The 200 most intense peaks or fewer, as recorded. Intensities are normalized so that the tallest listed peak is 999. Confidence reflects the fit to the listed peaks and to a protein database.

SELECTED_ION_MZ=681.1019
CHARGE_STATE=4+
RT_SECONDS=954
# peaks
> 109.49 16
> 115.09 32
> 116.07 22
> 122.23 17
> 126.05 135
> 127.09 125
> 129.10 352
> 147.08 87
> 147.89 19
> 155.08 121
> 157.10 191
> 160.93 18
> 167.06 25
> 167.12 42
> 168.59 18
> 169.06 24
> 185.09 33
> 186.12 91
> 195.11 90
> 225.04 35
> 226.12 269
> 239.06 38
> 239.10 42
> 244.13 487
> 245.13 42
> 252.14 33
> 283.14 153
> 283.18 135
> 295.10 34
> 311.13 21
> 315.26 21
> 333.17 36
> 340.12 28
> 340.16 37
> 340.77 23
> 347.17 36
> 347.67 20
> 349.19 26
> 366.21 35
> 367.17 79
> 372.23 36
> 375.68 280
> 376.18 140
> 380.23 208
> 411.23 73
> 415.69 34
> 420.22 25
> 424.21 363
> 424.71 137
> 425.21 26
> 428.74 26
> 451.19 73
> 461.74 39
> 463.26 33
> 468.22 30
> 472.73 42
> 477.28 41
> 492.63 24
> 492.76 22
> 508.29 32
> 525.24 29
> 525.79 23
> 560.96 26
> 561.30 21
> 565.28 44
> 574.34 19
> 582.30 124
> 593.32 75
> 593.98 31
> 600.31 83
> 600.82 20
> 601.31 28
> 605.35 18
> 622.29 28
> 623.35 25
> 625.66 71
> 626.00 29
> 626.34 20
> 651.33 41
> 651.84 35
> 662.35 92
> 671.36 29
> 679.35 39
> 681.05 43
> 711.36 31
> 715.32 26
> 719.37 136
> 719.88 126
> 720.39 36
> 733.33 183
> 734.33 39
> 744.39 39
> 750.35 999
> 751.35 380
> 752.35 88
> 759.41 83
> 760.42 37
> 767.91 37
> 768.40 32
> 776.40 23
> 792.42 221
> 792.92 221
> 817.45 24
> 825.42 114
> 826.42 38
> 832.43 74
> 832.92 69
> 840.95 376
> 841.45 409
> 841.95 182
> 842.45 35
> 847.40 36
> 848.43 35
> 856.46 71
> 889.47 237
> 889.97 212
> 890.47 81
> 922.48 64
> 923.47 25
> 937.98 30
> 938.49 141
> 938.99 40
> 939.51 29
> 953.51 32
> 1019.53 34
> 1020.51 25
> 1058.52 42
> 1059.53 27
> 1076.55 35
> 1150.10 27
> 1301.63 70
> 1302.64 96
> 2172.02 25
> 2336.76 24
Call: SPPGKPQGPPPQGGNQPQGPPPPPGKPQ isolated at M+1 - probable
Modifications: none
Elemental formula: C121H186N36O36
Intensity explained: 17%
Bonds covered: 9 of 27
Measured neutral mass: 2720.378 Da (M+1 peak)
Fragment annotation:
y1: 147.08
a2: 157.10
b2: 185.09
y2-H2O: 226.12
y2: 244.13
y2 M+1: 245.13
y3: 372.23
y4-H2O: 411.23
y6: 623.35
y14-NH3^2: 711.36
y7: 720.39
y8: 817.45
y17-NH3^2: 832.43
y17-NH3^2 M+1: 832.92
y18^2: 889.47
y18^2 M+1: 889.97
y19^2: 937.98

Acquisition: Biological source: Homo sapiens. These are HCD spectra.